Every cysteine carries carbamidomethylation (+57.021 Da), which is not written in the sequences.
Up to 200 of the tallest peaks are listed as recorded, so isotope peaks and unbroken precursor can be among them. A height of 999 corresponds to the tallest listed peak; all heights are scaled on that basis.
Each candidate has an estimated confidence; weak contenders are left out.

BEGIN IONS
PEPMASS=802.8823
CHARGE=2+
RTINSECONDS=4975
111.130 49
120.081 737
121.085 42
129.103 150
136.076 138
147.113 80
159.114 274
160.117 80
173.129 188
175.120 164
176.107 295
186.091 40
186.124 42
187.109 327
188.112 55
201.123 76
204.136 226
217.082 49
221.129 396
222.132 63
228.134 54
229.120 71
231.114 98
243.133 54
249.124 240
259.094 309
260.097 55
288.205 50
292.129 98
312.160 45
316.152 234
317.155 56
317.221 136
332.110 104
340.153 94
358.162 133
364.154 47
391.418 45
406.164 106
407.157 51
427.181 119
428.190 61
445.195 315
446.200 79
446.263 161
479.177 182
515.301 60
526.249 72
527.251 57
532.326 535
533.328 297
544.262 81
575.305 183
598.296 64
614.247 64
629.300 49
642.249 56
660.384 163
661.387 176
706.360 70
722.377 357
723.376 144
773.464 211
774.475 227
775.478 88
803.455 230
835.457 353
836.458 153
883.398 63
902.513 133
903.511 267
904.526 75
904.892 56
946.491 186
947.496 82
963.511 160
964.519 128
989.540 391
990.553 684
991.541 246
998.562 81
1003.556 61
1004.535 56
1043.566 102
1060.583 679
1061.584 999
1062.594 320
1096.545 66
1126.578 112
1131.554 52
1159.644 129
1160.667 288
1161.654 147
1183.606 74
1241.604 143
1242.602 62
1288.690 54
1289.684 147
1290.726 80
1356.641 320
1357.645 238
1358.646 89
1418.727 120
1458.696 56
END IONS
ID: FTDDYQLFEELGK (prob. 99%)
PTMs: none | Chemical formula: C74H105N15O25 | Theoretical neutral mass: 1603.7406 Da | Share of listed intensity explained: 37% | Bond coverage: 11 of 12 | Protein match: Calcium/calmodulin-dependent protein kinase type II subunit gamma (CAMK2G, Q13555) | Protein positions: 10-22 | Species: Homo sapiens | Order not shown by the fragments: F1-T2
Peak annotations:
120.081 → F immonium
221.129 → a2
722.377 → y6
835.457 → y7
187.109 → y2-NH3
1356.641 → y11
249.124 → b2
1357.645 → y11 M+1
204.136 → y2
946.491 → y8-NH3
575.305 → y5
479.177 → b4
446.263 → y4
963.511 → y8
836.458 → y7 M+1
129.103 → y1-H2O
723.376 → y6 M+1
1241.604 → y10
136.076 → Y immonium
317.221 → y3
964.519 → y8 M+1
1126.578 → y9
406.164 → internal-FEE
332.110 → internal-TDD
231.114 → b2-H2O
1358.646 → y11 M+2
947.496 → y8-NH3 M+1
147.113 → y1
614.247 → a5
883.398 → b7
222.132 → a2 M+1
1242.602 → y10 M+1
642.249 → b5
188.112 → y2-NH3 M+1
407.157 → internal-DYQ
364.154 → b3
121.085 → F immonium M+1
186.124 → y2-H2O
Probably mixed in: SVEEVASEIQPFLR [z=2] - y1 175.120, y2 288.205, b3 316.152, b4 445.195, y4 532.326, b5 544.262, y5 660.384, y7 902.513, y8 989.540, y9 1060.583, y11 1288.690

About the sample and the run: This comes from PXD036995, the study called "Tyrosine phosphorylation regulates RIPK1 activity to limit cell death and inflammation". The sample was taken from Homo sapiens. Sample conditions: strain: HEK293T; material: cells; genotype: overexpression of Flag-tagged human RIPK1; treatment: anti-Flag pull-down of Flag-RIPK1; extract: anti-Flag immunoprecipitate, in-gel tryptic digest. Proteins were subjected to digestion with trypsin. MS/MS on Orbitrap Fusion, fragmentation by HCD.